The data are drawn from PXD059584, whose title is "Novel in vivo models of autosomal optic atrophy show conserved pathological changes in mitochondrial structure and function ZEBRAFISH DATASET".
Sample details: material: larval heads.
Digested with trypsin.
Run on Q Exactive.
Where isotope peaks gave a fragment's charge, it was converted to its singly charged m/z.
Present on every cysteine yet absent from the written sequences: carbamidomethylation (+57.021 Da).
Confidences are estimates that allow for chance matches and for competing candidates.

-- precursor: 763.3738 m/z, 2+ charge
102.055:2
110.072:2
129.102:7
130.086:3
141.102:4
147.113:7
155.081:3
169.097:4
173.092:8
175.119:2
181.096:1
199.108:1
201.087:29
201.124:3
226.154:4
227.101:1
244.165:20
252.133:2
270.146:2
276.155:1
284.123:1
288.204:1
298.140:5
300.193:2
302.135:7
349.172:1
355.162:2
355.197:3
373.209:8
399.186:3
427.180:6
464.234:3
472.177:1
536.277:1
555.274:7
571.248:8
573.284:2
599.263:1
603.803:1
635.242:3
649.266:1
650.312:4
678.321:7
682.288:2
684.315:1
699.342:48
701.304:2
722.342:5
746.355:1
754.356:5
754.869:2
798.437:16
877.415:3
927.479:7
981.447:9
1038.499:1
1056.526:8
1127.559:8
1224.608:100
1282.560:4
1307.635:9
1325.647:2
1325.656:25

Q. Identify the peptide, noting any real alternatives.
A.
1. AETPAEEPKAEEPK: 99%

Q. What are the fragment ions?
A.
| m/z | ion |
|---|---|
| 1224.608 | y11 |
| 201.087 | b2 |
| 1325.656 | y12 |
| 244.165 | y2 |
| 798.437 | y7 |
| 1307.635 | y12-18 |
| 173.092 | a2 |
| 1127.559 | y10 |
| 1056.526 | y9 |
| 373.209 | y3 |
| 927.479 | y8 |
| 129.102 | y1-18 |
| 555.274 | y5-18 |
| 302.135 | b3 |
| 147.113 | y1 |
| 427.180 | PAEE internal |
| 298.140 | PAE internal |
| 226.154 | y2-18 |
| 169.097 | PA internal |
| 141.102 | PA-28 internal |
| 130.086 | y1-17 |
| 399.186 | b4 |
| 355.197 | y3-18 |
| 573.284 | y5 |
| 102.055 | E immonium |
| 252.133 | TPA-18 internal |
| 270.146 | TPA internal |
| 603.803 | y11-18^2+ |
| 599.263 | b6 |
| 284.123 | b3-18 |
| 199.108 | TP internal |
| 227.101 | EP internal |
| 181.096 | TP-18 internal |
| 1038.499 | y9-18 |

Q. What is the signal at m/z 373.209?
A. Peak m/z 373.209 -> y3: the last 3 residues (EPK), charge 1+.